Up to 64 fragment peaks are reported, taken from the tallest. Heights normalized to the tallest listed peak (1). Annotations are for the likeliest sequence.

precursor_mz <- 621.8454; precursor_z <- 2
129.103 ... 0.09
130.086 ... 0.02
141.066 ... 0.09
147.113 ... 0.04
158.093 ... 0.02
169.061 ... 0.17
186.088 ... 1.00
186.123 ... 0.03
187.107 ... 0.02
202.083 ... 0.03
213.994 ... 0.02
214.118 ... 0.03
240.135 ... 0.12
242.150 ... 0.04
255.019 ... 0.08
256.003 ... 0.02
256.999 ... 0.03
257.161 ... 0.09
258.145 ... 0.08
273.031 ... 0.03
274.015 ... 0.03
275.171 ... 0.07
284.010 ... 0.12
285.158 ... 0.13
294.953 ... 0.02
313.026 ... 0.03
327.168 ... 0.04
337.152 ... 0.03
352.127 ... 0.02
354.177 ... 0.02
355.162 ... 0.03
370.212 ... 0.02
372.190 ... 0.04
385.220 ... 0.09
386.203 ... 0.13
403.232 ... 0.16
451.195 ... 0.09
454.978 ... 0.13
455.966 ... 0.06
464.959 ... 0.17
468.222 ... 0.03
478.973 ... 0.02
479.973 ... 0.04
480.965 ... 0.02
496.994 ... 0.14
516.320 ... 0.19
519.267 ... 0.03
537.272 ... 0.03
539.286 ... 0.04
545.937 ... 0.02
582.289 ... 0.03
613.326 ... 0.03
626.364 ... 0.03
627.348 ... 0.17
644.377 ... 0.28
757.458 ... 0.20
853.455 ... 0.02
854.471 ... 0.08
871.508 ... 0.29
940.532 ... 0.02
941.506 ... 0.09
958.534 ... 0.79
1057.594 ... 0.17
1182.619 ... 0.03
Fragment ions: 147.113 [y(1) +K]; 275.171 [y(2) +Q]; 403.232 [y(3) +Q]; 516.320 [y(4) +L]; 644.377 [y(5) +Q]; 757.458 [y(6) +I]; 871.508 [y(7) +N]; 958.534 [y(8) +S]; 1057.594 [y(9) +V]; 186.088 [b(2) +AN]; 285.158 [b(3) +V]; 372.190 [b(4) +S]; 129.103 [y(1)-H2O]; 130.086 [y(1)-NH3]; 258.145 [y(2)-NH3]; 385.220 [y(3)-H2O]; 386.203 [y(3)-NH3]; 627.348 [y(5)-NH3]; 854.471 [y(7)-NH3]; 940.532 [y(8)-H2O]; 941.506 [y(8)-NH3]; 169.061 [b(2)-NH3]; 354.177 [b(4)-H2O]; 355.162 [b(4)-NH3]; 468.222 [b(5)-H2O]; 582.289 [b(6)-NH3]; 158.093 [a(2)]; 257.161 [a(3)]; 613.326 [p-NH3++]; 186.123 [int NV-CO]; 187.107 [int VS]; 202.083 [int SN]; 214.118 [int NV]; 242.150 [int IQ]; 370.212 [int QLQ]
Sequence: ANVSNIQLQQK
Reliability: confident
Error: +2.8 ppm | Share of listed intensity explained: 75% | Cleavages seen: 9 of 10

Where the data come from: Species of origin: Homo sapiens. The fragments were produced by HCD.